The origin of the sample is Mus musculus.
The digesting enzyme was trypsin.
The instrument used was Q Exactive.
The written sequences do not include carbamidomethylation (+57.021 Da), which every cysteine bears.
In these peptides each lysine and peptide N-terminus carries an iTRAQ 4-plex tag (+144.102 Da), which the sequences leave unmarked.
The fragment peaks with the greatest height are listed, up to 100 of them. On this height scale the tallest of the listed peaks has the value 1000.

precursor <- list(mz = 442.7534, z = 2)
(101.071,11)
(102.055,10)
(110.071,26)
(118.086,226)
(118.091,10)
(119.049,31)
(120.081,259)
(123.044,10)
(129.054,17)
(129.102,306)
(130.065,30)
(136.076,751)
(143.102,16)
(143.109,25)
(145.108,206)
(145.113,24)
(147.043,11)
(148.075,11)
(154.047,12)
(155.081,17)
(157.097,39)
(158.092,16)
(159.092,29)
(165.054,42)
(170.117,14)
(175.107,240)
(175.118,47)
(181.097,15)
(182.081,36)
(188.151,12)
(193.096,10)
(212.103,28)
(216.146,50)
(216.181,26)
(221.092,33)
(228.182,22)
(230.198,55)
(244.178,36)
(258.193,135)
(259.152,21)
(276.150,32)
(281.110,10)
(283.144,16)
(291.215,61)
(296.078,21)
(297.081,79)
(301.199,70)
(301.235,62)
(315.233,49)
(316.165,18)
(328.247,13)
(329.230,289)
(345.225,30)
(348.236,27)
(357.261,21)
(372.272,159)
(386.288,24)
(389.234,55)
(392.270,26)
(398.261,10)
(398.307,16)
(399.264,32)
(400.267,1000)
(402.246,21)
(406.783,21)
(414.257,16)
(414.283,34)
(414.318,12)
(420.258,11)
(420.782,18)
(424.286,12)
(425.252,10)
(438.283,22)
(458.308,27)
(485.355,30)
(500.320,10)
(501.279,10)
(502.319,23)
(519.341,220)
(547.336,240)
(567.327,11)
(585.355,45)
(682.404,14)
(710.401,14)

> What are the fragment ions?
ion	m/z
y1 +V	118.086
y2 +G	175.107
b1 +L	258.193
b2 +A	329.230
b3 +A	400.267
b4 +F	547.336
b5 +Y	710.401
y2-H2O	157.097
a1	230.198
a2	301.235
a3	372.272
a4	519.341
a5	682.404
internal YG-CO	193.096
internal YG	221.092
immonium F	120.081
immonium Y	136.076
tag ion	145.108

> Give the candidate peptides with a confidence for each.
LAAFYGV (0.98)

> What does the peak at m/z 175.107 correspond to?
It is y2 at m/z 175.107: the last 2 residues (GV), charge 1+.